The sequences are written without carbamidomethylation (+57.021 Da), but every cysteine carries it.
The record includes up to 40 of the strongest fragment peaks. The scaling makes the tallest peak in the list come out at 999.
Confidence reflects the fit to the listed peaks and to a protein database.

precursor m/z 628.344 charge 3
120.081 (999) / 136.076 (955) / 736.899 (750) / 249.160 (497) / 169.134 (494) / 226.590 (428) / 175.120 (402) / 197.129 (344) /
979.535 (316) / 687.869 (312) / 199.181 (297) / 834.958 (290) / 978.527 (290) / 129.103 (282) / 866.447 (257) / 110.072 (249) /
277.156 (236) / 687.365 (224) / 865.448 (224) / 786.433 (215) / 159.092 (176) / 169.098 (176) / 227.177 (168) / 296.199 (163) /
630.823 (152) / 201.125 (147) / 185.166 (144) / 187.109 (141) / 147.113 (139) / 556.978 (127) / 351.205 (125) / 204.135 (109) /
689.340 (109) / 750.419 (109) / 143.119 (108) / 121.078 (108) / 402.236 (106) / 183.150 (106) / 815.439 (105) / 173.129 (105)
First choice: VDPVVIMLVIDRENDR (probable, 90%)
Mods: none
Molecular formula: C81H139N23O26S
Monoisotopic mass: 1881.9982 Da
Matched intensity: 27%
Bond coverage: 7 of 15
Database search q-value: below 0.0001
Order not shown by the fragments: V1-D2, M7-D11, R12-D15
Fragment assignments:
120.081 (999) none / 136.076 (955) none / 736.899 (750) y12^2 / 249.160 (497) none / 169.134 (494) none / 226.590 (428) none / 175.120 (402) y1 / 197.129 (344) none /
979.535 (316) none / 687.869 (312) y11^2 iso1 / 199.181 (297) none / 834.958 (290) y14^2 / 978.527 (290) none / 129.103 (282) none / 866.447 (257) none / 110.072 (249) none /
277.156 (236) none / 687.365 (224) y11^2 / 865.448 (224) none / 786.433 (215) y13^2 / 159.092 (176) none / 169.098 (176) none / 227.177 (168) none / 296.199 (163) internal-PVV /
630.823 (152) y10^2 / 201.125 (147) none / 185.166 (144) none / 187.109 (141) a2 / 147.113 (139) none / 556.978 (127) y14^3 / 351.205 (125) none / 204.135 (109) none /
689.340 (109) y5 / 750.419 (109) none / 143.119 (108) none / 121.078 (108) none / 402.236 (106) none / 183.150 (106) none / 815.439 (105) none / 173.129 (105) none

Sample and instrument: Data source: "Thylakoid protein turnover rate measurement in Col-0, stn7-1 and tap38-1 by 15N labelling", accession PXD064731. This one is from Arabidopsis thaliana. Conditions of this sample: strain: Col-0; genotype: wild type; treatment: 15N metabolic labelling. Digest: trypsin. Mass spectrometer: Orbitrap Exploris 240. Fragmentation method: HCD.